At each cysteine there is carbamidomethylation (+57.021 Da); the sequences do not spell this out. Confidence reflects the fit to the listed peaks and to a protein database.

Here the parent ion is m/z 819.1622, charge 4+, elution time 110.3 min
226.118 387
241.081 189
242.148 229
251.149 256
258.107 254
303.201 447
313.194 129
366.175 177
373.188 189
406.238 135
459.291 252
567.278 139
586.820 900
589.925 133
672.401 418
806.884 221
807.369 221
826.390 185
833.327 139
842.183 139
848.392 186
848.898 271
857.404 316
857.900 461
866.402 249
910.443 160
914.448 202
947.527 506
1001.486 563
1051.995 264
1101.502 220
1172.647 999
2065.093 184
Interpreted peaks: int(PQ) at 226.12; int(LQ) at 242.15; b2 at 251.15; int(QE) at 258.11; y3 at 303.20; b3 at 366.18; int(PQF) at 373.19; y5 at 459.29; y11²⁺ at 586.82; y7 at 672.40; b15-NH3²⁺ at 807.37; b16-H2O²⁺ at 857.40; b16-H2O²⁺ 13C at 857.90; b16²⁺ at 866.40; y9 at 947.53; b8 at 1001.49; y11 at 1172.65
Peptide call: LHDFSKLCPPSSSSSTLQEPQFQNVGVVGK (confidence 90%)
Precursor mass error: +1.9 ppm | Intensity explained: 70% | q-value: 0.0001 | Species: Trypanosoma cruzi

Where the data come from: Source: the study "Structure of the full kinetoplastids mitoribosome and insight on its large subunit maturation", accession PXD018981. Species listed for the study: Leishmania tarentolae and Trypanosoma cruzi cruzi. Peptides were generated by digestion with trypsin. The measurements were made on Q Exactive.